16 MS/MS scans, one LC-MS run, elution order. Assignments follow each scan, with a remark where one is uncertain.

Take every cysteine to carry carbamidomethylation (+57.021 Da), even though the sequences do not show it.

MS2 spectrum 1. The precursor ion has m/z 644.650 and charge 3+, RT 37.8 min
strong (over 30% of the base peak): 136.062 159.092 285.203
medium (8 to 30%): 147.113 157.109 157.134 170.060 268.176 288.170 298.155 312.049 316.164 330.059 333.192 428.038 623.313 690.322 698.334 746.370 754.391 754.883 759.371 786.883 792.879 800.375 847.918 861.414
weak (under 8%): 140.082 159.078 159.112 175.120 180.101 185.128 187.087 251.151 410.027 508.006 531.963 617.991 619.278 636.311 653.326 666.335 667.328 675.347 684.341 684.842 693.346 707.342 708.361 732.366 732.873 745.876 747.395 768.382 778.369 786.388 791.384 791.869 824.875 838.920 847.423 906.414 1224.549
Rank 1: RKPY[Phospho]VRPM[Oxidation]TSTWWK
Match confidence: 0.30
Other possibilities: RKPYVRPM[Oxidation]T[Phospho]STWWK, probability 0.25; RKPYVRPM[Oxidation]TS[Phospho]TWWK, probability 0.25; RKPYVRPM[Oxidation]TST[Phospho]WWK, probability 0.10
Protein: Fumarate reductase subunit C (frdC, A6TH71)
Residues: 5-18
Protein's organism: Klebsiella pneumoniae
Observed mass: 1930.928 Da
Fragment matches for the first candidate:
  147.113 y(1)
  333.192 y(2)
  285.203 b(2)
  800.375 b(12)^2+
  316.164 y(2)-17
  690.322 y(5)-17
  268.176 b(2)-17
  698.334 b(11)-18^2+
  791.869 b(12)-17^2+
  623.313 prec-64^3+
  159.092 imm(W)

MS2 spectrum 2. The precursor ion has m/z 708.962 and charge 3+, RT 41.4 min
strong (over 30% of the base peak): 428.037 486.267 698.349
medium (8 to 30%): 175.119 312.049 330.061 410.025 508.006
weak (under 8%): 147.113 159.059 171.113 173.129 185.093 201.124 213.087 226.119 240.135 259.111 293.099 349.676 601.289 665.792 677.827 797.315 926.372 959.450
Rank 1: TVS[Phospho]HM[Oxidation]QDEAANFPDPVDR
Match confidence: 0.80
Other possibilities: T[Phospho]VSHM[Oxidation]QDEAANFPDPVDR, probability 0.05
Observed mass: 2123.864 Da
Fragment matches for the first candidate:
  175.119 y(1)
  486.267 y(4)
  601.289 y(5)
  698.349 y(6)
  349.676 y(6)^2+
  959.450 y(8)
  201.124 b(2)
  797.315 b(7)-98
  926.372 b(8)-98
  173.129 a(2)
  185.093 internal PD-28
  213.087 internal PD

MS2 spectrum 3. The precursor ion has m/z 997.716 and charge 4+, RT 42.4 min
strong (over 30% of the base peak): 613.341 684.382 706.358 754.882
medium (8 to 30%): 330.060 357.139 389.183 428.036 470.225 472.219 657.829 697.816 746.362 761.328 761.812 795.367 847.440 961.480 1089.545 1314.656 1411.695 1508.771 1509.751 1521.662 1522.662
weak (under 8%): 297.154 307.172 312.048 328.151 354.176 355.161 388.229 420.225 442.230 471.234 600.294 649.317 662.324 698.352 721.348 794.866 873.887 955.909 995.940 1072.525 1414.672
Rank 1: GSDPIPGAEQYGRPQAS[Phospho]AQPQYTPPPQQNYAPQAAAR
Match confidence: 0.50
Other possibilities: GSDPIPGAEQY[Phospho]GRPQASAQPQYTPPPQQNYAPQAAAR, probability 0.25; GSDPIPGAEQYGRPQASAQPQYT[Phospho]PPPQQNYAPQAAAR, probability 0.10; none of these, probability 0.15
Observed mass: 3986.835 Da
Fragment matches for the first candidate:
  388.229 y(4)
  613.341 y(6)
  307.172 y(6)^2+
  684.382 y(7)
  847.440 y(8)
  961.480 y(9)
  1089.545 y(10)
  1314.656 y(12)
  657.829 y(12)^2+
  1411.695 y(13)
  706.358 y(13)^2+
  1508.771 y(14)
  754.882 y(14)^2+
  357.139 b(4)
  470.225 b(5)
  995.940 b(19)^2+
  1072.525 y(10)-17
  649.317 y(12)-17^2+
  746.362 y(14)-17^2+
  442.230 a(5)
  297.154 internal PQA
  354.176 internal QPQ
  355.161 internal PGAE
  389.183 internal PQY
  420.225 internal PPPQ
  662.324 internal PPPQQN

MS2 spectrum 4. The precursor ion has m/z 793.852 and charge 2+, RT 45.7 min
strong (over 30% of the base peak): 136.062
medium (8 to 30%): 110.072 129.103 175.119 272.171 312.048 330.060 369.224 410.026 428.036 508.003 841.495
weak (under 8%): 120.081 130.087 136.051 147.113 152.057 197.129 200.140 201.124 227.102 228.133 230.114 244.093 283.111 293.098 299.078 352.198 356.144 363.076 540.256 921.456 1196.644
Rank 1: M[Oxidation]Y[Phospho]PEEPVYLPPR
Match confidence: 0.85
Other possibilities: none of these, probability 0.15
PTMs: oxidation on M1 and phosphorylation on Y2
Matched intensity: 18%
Observed mass: 1585.689 Da
Residues the ladder does not order: M1-Y2, P3-E5, P6-L9
Fragment matches:
  175.119 y(1)
  272.171 y(2)
  369.224 y(3)
  841.495 y(7)
  1196.644 y(10)
  352.198 y(3)-17
  363.076 a(2)

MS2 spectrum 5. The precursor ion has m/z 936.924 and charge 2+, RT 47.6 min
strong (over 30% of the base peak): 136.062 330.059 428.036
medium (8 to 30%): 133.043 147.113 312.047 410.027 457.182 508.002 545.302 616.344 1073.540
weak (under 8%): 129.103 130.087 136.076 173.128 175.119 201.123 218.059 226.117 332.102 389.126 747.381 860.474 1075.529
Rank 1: TVCGNGIGS[Phospho]SLMAANNVK
Match confidence: 0.50
Other possibilities: TVCGNGIGSS[Phospho]LMAANNVK, probability 0.35
Observed mass: 1871.833 Da
Fragment matches for the first candidate:
  147.113 y(1)
  545.302 y(5)
  616.344 y(6)
  747.381 y(7)
  860.474 y(8)
  201.123 b(2)
  129.103 y(1)-18
  130.087 y(1)-17
  1073.540 y(11)-98
  173.128 a(2)
  332.102 internal CGN
  389.126 internal CGNG
  133.043 imm(C(cam))

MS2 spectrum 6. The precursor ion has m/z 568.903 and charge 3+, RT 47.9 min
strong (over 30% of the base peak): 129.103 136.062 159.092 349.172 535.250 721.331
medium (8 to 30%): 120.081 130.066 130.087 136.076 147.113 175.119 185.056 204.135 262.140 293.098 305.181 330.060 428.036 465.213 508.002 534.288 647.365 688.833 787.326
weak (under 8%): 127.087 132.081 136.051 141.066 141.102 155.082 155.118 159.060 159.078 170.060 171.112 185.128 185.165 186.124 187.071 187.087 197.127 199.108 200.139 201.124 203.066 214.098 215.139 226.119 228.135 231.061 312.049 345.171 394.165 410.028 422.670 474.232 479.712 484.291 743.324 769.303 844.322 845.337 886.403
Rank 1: DDTTRDT[Phospho]VWWSDK
Match confidence: 0.60
Other possibilities: DDTT[Phospho]RDTVWWSDK, probability 0.20; DDT[Phospho]TRDTVWWSDK, probability 0.15
Observed mass: 1703.687 Da
Fragment matches for the first candidate:
  147.113 y(1)
  262.140 y(2)
  349.172 y(3)
  535.250 y(4)
  721.331 y(5)
  231.061 b(2)
  129.103 y(1)-18
  130.087 y(1)-17
  688.833 y(11)-98^2+
  787.326 b(7)-98
  394.165 b(7)-98^2+
  203.066 a(2)
  474.232 internal DTTR
  159.092 imm(W)

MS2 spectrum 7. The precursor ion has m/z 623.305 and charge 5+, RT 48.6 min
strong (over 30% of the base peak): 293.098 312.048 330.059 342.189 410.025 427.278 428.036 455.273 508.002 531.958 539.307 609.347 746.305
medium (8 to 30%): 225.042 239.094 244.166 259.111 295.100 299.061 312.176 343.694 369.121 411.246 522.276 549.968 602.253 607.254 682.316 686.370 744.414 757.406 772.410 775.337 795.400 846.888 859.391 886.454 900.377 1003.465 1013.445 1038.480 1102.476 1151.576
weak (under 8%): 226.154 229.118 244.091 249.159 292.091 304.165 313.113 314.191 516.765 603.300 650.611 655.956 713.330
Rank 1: RANLPGYLGNCHSSGTVILDQLGEEHM[Oxidation]K
Match confidence: 0.90
PTMs: oxidation on M27
Matched intensity: 35%
Observed mass: 3111.489 Da
Residues the ladder does not order: R1-N3, P5-G6, L8-L19, D20-Q21, G23-K28
Fragment matches:
  746.305 y(6)
  859.391 y(7)
  1102.476 y(9)
  342.189 b(3)
  455.273 b(4)
  609.347 b(6)
  772.410 b(7)
  682.316 y(6)-64
  795.400 y(7)-64
  1038.480 y(9)-64
  314.191 a(3)
  427.278 a(4)
  744.414 a(7)

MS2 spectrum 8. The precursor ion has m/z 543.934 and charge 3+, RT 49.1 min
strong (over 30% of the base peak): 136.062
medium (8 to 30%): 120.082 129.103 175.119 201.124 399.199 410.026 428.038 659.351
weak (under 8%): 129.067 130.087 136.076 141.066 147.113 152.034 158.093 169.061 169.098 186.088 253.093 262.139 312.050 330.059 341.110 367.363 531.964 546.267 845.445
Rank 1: GQQDDIQSVLFHDK
Match confidence: 0.99
PTMs: none
Matched intensity: 32%
Observed mass: 1628.780 Da
Residues the ladder does not order: G1-Q2, Q3-Q7, S8-V9
Fragment matches:
  147.113 y(1)
  262.139 y(2)
  399.199 y(3)
  546.267 y(4)
  659.351 y(5)
  845.445 y(7)
  186.088 b(2)
  129.103 y(1)-18
  130.087 y(1)-17
  169.061 b(2)-17
  158.093 a(2)
  120.082 imm(F)

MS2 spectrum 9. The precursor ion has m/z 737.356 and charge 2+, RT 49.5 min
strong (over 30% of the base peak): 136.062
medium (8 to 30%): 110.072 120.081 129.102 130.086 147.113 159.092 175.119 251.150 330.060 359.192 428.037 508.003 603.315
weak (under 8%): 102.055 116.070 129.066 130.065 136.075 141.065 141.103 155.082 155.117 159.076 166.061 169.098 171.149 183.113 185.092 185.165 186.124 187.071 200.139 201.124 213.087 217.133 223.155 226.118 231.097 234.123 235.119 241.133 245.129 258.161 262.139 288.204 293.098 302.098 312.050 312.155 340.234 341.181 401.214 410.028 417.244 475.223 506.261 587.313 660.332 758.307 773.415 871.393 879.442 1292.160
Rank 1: KGS[Phospho]IEYIPFPDK
Match confidence: 0.95
PTMs: phosphorylation on S3
Matched intensity: 33%
Observed mass: 1472.697 Da
Residues the ladder does not order: K1-G2, S3-Y6
Fragment matches:
  147.113 y(1)
  262.139 y(2)
  359.192 y(3)
  506.261 y(4)
  603.315 y(5)
  186.124 b(2)
  758.307 b(6)
  871.393 b(7)
  129.102 y(1)-18
  130.086 y(1)-17
  341.181 y(3)-18
  169.098 b(2)-17
  660.332 b(6)-98
  773.415 b(7)-98
  102.055 imm(E)
  120.081 imm(F)
  136.075 imm(Y)

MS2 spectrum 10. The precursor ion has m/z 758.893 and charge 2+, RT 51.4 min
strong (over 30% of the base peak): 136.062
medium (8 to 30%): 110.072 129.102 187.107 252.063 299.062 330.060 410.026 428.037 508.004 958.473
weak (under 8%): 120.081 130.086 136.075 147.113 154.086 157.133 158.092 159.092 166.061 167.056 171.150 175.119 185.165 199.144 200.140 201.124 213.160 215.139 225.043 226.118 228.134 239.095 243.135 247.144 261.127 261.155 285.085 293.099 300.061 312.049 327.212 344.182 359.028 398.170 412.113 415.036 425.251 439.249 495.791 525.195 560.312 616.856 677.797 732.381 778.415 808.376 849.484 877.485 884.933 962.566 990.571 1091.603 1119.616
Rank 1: IGRPPEQVLEIVS[Phospho]
Match confidence: 0.90
PTMs: phosphorylation on S13
Matched intensity: 12%
Observed mass: 1515.771 Da
Residues the ladder does not order: I1-R3, P4-Q7, V12-S13
Fragment matches:
  285.085 y(2)
  398.170 y(3)
  327.212 b(3)
  778.415 b(7)
  877.485 b(8)
  439.249 b(8)^2+
  990.571 b(9)
  495.791 b(9)^2+
  1119.616 b(10)
  560.312 b(10)^2+
  616.856 b(11)^2+
  187.107 y(2)-98

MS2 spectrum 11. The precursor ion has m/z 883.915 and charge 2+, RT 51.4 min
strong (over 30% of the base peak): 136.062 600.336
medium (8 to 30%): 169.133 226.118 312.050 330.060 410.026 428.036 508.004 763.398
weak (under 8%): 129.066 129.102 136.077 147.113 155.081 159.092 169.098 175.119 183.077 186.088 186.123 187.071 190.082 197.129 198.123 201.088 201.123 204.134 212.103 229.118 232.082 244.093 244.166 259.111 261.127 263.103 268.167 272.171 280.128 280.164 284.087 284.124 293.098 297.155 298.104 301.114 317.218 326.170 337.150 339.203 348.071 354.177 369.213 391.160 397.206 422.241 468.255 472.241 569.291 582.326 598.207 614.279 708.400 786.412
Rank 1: EADGQDFQLYPGELGK
Match confidence: 0.90
PTMs: none
Matched intensity: 21%
Protein: Probable Fe(2+)-trafficking protein (KPN78578_33300, A6TDX0)
Residues: 13-28
Protein's organism: Klebsiella pneumoniae
Observed mass: 1765.815 Da
Residues the ladder does not order: E1-A2, D3-L9, P11-E13
Fragment matches:
  147.113 y(1)
  204.134 y(2)
  317.218 y(3)
  600.336 y(6)
  763.398 y(7)
  201.088 b(2)
  129.102 y(1)-18
  186.123 y(2)-18
  582.326 y(6)-18
  183.077 b(2)-18
  298.104 b(3)-18
  598.207 b(6)-18
  136.077 imm(Y)

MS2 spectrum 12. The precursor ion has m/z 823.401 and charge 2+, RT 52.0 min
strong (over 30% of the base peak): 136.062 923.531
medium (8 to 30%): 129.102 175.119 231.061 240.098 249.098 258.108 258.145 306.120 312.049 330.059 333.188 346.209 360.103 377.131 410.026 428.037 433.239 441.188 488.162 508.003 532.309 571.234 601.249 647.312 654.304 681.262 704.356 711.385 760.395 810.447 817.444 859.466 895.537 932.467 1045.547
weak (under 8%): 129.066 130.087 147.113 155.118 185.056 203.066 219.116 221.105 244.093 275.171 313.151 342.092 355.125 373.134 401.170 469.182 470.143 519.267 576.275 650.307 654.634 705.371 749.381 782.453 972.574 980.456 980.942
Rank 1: DDEQILDLGDVSAQK
Match confidence: 0.99
PTMs: none
Matched intensity: 31%
Observed mass: 1644.787 Da
Residues the ladder does not order: G9-D10
Fragment matches:
  147.113 y(1)
  275.171 y(2)
  346.209 y(3)
  433.239 y(4)
  532.309 y(5)
  704.356 y(7)
  817.444 y(8)
  932.467 y(9)
  1045.547 y(10)
  231.061 b(2)
  360.103 b(3)
  488.162 b(4)
  601.249 b(5)
  129.102 y(1)-18
  130.087 y(1)-17
  258.145 y(2)-17
  342.092 b(3)-18
  203.066 a(2)
  355.125 internal DEQ-18
  373.134 internal DEQ
  401.170 internal DLGD

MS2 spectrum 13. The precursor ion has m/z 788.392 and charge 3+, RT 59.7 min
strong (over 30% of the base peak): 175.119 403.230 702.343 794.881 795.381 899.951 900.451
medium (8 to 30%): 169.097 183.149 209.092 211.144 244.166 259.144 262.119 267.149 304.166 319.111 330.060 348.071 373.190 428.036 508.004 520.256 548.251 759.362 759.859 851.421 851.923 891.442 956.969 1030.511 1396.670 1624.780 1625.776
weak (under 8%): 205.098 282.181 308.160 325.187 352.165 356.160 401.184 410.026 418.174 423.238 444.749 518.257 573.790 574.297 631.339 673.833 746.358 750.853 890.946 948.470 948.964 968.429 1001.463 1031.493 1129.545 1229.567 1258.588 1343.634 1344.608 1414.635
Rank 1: VGFFNPIANGAEEETRLDLDR
Match confidence: 0.99
PTMs: none
Matched intensity: 70%
Protein: Small ribosomal subunit protein bS16 (rpsP, A6TCL7)
Residues: 36-56
Protein's organism: Klebsiella pneumoniae
Observed mass: 2362.154 Da
Residues the ladder does not order: V1-F3, A11-E12, T15-R16, L19-D20
Fragment matches:
  175.119 y(1)
  403.230 y(3)
  518.257 y(4)
  631.339 y(5)
  444.749 y(7)^2+
  573.790 y(9)^2+
  673.833 y(11)^2+
  702.343 y(12)^2+
  759.362 y(13)^2+
  794.881 y(14)^2+
  851.421 y(15)^2+
  899.951 y(16)^2+
  956.969 y(17)^2+
  1030.511 y(18)^2+
  304.166 b(3)
  1129.545 y(9)-17
  1258.588 y(10)-17
  750.853 y(13)-17^2+
  890.946 y(16)-18^2+
  891.442 y(16)-17^2+
  548.251 b(5)-17
  183.149 internal PI-28
  205.098 internal GF
  211.144 internal PI
  262.119 internal FN
  282.181 internal PIA
  325.187 internal NPI
  352.165 internal GFF
  574.297 y(9)^2+ isotope
  759.859 y(13)^2+ isotope
  795.381 y(14)^2+ isotope
  851.923 y(15)^2+ isotope
  900.451 y(16)^2+ isotope

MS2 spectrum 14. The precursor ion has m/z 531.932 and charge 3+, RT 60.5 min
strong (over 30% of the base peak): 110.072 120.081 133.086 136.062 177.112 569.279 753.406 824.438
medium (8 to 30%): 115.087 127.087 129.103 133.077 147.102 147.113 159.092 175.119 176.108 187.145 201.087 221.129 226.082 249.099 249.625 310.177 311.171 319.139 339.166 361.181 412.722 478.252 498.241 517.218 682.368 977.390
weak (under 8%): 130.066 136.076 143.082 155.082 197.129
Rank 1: FT[Phospho]LSQLAAIAHGER
Match confidence: 0.60
Other possibilities: FTLS[Phospho]QLAAIAHGER, probability 0.35
Observed mass: 1592.774 Da
Fragment matches for the first candidate:
  175.119 y(1)
  361.181 y(3)
  498.241 y(4)
  249.625 y(4)^2+
  569.279 y(5)
  682.368 y(6)
  753.406 y(7)
  824.438 y(8)
  412.722 y(8)^2+
  115.087 internal AA-28
  143.082 internal AA
  110.072 imm(H)
  120.081 imm(F)

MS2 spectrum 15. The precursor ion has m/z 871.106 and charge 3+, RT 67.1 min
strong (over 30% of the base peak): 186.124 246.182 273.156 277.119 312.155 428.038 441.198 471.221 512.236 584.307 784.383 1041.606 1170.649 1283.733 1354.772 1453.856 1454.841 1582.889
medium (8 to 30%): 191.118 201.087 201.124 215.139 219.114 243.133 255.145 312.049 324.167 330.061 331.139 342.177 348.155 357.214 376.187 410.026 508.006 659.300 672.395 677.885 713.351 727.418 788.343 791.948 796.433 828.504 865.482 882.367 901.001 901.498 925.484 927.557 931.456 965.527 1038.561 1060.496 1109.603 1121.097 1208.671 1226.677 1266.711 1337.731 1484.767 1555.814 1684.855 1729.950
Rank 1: SGKS[Phospho]ELEAFEVALENVRPTVEVK
Match confidence: 0.98
PTMs: phosphorylation on S4
Matched intensity: 70%
Protein: Small ribosomal subunit protein uS7 (rpsG, A0A927DG23)
Residues: 54-76
Protein's organism: Klebsiella pneumoniae
Observed mass: 2610.296 Da
Residues the ladder does not order: S1-K3, S4-L6, P18-E21, V22-K23
Fragment matches:
  246.182 y(2)
  672.395 y(6)
  828.504 y(7)
  927.557 y(8)
  1041.606 y(9)
  1170.649 y(10)
  1283.733 y(11)
  1354.772 y(12)
  677.885 y(12)^2+
  1453.856 y(13)
  727.418 y(13)^2+
  1582.889 y(14)
  791.948 y(14)^2+
  1729.950 y(15)
  865.482 y(15)^2+
  901.001 y(16)^2+
  965.527 y(17)^2+
  273.156 b(3)
  882.367 b(8)
  357.214 y(3)-18
  1266.711 y(11)-17
  1337.731 y(12)-17
  1121.097 y(20)-98^2+
  255.145 b(3)-18
  342.177 b(4)-98
  471.221 b(5)-98
  584.307 b(6)-98
  713.351 b(7)-98
  784.383 b(8)-98
  931.456 b(9)-98
  1060.496 b(10)-98
  186.124 internal GK
  191.118 internal AF-28
  201.087 internal EA
  201.124 internal TV
  215.139 internal EL-28
  219.114 internal AF
  243.133 internal EL
  277.119 internal FE
  348.155 internal EAF
  376.187 internal FEV
  901.498 y(16)^2+ isotope

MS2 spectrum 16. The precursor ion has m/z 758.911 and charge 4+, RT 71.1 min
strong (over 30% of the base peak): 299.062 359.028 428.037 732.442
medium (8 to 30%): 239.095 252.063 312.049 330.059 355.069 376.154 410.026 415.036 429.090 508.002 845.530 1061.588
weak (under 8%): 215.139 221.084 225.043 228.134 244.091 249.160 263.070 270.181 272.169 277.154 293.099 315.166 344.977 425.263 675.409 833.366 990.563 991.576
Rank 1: VAVIGGGNTAVEEALYLSNIASEVHLIHR
Match confidence: 0.60
Other possibilities: none of these, probability 0.40
Observed mass: 3031.615 Da
Fragment matches:
  425.263 y(3)
  675.409 y(5)
  990.563 y(8)
  1061.588 y(9)
  270.181 b(3)

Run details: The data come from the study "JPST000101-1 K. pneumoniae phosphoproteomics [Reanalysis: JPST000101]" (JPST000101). The sample material stems from Klebsiella pneumoniae. Phosphoproteomics of bacteria using a phosphopeptide enrichment protocol designed to identify over 1000 phosphopeptides from a single bacterial sample, used to define serine/threonine phosphorylation motifs. Sample conditions: extract: phosphopeptide enrichment. The protease used was trypsin. What were the spectra measured on? TripleTOF 5600.